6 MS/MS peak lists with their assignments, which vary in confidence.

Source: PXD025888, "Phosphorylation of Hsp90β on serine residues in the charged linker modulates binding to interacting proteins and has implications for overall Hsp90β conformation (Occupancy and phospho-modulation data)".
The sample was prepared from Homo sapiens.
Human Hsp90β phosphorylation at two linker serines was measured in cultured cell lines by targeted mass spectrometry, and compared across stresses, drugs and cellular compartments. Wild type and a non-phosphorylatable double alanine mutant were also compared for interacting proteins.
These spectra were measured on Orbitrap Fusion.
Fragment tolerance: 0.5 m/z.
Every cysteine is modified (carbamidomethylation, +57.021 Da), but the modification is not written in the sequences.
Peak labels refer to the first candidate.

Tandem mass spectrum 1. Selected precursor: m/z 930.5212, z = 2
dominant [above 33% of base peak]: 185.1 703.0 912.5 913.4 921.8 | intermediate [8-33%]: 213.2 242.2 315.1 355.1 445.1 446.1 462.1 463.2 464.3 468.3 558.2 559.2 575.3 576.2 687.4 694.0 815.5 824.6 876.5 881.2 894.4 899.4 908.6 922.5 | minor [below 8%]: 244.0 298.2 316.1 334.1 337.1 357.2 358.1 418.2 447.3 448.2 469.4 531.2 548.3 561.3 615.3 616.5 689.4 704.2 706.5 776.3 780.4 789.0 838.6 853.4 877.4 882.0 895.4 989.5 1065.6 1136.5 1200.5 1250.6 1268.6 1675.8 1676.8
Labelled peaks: 185.1 is y1 or a2, 213.2 is b2, 334.1 is y2-NH3, 446.1 is y3-H2O, 575.3 is b6-NH3 or y4-H2O, 576.2 is y4-NH3, 689.4 is b7-NH3, 694.0 is y11-H2O(2+), 703.0 is y11(2+), 706.5 is b7, 776.3 is y6-NH3, 789.0 is y13(2+), 815.5 is y14-H2O(2+), 824.6 is y14(2+), 838.6 is b15(2+), 853.4 is b8, 876.5 is y7-H2O, 881.2 is y15(2+), 894.4 is y7, 921.8 is parent-H2O(2+), 922.5 is parent-NH3(2+), 989.5 is y8-H2O, 1136.5 is y9-H2O, 1268.6 is y10, 1675.8 is b15, 1676.8 is b15 iso1
Leading candidate: VLAGDK[+8.0142]NFITAEELR[+10.0083]R[+10.0083]
Estimated confidence: 99%
Mass error: +1.0 ppm
Protein match: Alpha-actinin-4 (ACTN4, O43707)
Organism: Homo sapiens

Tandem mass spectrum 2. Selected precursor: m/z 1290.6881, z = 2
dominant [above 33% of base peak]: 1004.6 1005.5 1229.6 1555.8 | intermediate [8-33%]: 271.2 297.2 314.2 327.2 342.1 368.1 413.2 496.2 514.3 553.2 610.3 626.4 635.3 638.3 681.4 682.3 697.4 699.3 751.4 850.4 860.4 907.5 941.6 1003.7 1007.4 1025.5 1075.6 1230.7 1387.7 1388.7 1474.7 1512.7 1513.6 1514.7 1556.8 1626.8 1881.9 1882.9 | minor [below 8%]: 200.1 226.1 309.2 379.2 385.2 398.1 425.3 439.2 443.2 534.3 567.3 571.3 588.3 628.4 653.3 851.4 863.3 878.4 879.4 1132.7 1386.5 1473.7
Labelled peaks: 200.1 is b3, 271.2 is b4, 314.2 is a5, 342.1 is b5, 385.2 is a6, 413.2 is b6, 496.2 is b7-H2O, 514.3 is b7, 553.2 is b8-H2O, 571.3 is b8, 626.4 is y6, 681.4 is b9-H2O, 697.4 is y7, 699.3 is b9, 907.5 is y9, 941.6 is y21(2+), 1004.6 is y10, 1005.5 is y10 iso1, 1007.4 is b13-H2O, 1025.5 is b13, 1075.6 is y11, 1132.7 is y12, 1229.6 is y13, 1230.7 is y13 iso1, 1387.7 is y15, 1388.7 is y15 iso1, 1555.8 is y17, 1556.8 is y17 iso1, 1626.8 is y18, 1881.9 is y21, 1882.9 is y21 iso1
Leading candidate: GAAAAATGQPGTAPAGTPGAPPLAGMAIVK[+8.0142]
Estimated confidence: 99%
Mass error: -0.2 ppm
Protein match: Transcription intermediary factor 1-beta (TRIM28, Q13263)
Organism: Homo sapiens

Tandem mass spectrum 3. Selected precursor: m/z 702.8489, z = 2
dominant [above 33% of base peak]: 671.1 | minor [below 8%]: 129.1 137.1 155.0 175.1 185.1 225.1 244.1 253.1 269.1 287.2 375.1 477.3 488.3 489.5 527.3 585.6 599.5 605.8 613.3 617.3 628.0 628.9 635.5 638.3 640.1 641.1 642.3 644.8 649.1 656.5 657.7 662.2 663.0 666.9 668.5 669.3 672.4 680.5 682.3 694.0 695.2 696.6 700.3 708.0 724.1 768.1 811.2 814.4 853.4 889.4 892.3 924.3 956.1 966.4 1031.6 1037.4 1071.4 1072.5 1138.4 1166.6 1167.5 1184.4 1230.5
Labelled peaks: none
Leading candidate: unidentified

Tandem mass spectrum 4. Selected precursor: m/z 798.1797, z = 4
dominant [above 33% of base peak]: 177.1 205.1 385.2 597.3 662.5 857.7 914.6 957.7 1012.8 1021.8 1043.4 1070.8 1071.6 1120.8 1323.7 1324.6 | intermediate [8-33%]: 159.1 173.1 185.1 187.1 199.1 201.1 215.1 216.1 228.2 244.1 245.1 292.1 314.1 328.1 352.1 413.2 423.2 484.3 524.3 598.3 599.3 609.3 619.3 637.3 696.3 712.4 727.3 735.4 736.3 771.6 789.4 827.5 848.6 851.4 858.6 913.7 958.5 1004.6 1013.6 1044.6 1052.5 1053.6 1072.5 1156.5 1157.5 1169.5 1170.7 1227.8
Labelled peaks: 177.1 is a2, 187.1 is b2-H2O, 205.1 is b2, 352.1 is b3, 385.2 is y3, 423.2 is b4, 524.3 is b5, 597.3 is y5, 598.3 is y5 iso1, 609.3 is a6, 619.3 is b6-H2O, 637.3 is b6, 662.5 is y11(2+), 712.4 is y6, 736.3 is b7, 771.6 is y13(2+), 848.6 is y7, 851.4 is b8, 857.7 is y15(2+), 957.7 is y17(2+), 1021.8 is y18(2+), 1070.8 is y19(2+), 1120.8 is y20(2+), 1227.8 is y22(2+), 1323.7 is y11, 1324.6 is y11 iso1
Leading candidate: GFFATLVDVVVQSLGDAFPELK[+8.0142]K[+8.0142]DPDMVK[+8.0142]
Estimated confidence: 99%
Mass error: +0.1 ppm
Protein match: Alanine--tRNA ligase, cytoplasmic (AARS1, P49588)
Organism: Homo sapiens

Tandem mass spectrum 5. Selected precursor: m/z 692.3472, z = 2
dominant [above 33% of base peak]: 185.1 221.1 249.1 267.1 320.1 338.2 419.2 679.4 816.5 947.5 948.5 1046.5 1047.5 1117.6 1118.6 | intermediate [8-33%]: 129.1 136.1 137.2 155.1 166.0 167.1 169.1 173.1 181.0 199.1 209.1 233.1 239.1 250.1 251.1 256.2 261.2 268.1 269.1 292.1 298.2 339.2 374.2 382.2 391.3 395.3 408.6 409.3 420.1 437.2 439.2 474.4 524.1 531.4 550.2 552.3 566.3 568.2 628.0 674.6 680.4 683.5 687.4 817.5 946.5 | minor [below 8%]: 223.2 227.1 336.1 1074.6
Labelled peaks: 136.1 is imm Y, 185.1 is y1, 239.1 is a2, 249.1 is b2-H2O, 256.2 is y2, 267.1 is b2, 320.1 is b3-H2O, 338.2 is b3, 409.3 is a4, 419.2 is y3 or b4-H2O, 437.2 is b4, 474.4 is y7(2+) or b8-H2O(2+), 524.1 is y8(2+), 550.2 is b5-H2O, 566.3 is y4, 568.2 is b5, 628.0 is y10(2+), 679.4 is y5, 680.4 is y5 iso1, 683.5 is parent-H2O(2+), 687.4 is b6-H2O, 816.5 is y6, 817.5 is y6 iso1, 947.5 is y7, 948.5 is y7 iso1, 1046.5 is y8, 1047.5 is y8 iso1, 1117.6 is y9, 1118.6 is y9 iso1
Leading candidate: EHAVMHLFYAR[+10.0083]
Estimated confidence: 99%
Mass error: +0.4 ppm
Protein match: Leucine--tRNA ligase, mitochondrial (LARS2, Q15031)
Organism: Homo sapiens

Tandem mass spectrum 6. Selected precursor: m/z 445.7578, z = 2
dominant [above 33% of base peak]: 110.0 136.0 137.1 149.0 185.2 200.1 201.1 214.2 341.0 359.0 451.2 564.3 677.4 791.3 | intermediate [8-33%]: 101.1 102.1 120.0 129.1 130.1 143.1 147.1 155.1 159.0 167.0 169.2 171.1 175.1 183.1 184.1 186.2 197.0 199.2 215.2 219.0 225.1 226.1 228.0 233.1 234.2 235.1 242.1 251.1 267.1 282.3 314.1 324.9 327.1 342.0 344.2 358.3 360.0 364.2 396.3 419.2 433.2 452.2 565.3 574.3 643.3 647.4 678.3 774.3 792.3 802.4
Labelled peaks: 110.0 is imm H, 185.2 is y1, 197.0 is b2-NH3, 214.2 is b2, 314.1 is y2, 327.1 is b3, 396.3 is y6(2+), 433.2 is y3-H2O, 451.2 is y3, 452.2 is y3 iso1, 564.3 is y4, 565.3 is y4 iso1, 677.4 is y5, 678.3 is y5 iso1, 791.3 is y6, 792.3 is y6 iso1
Leading candidate: VNLLHER[+10.0083]
Estimated confidence: 99%
Mass error: +0.1 ppm
Protein match: Protein Niban 1 (NIBAN1, Q9BZQ8)
Organism: Homo sapiens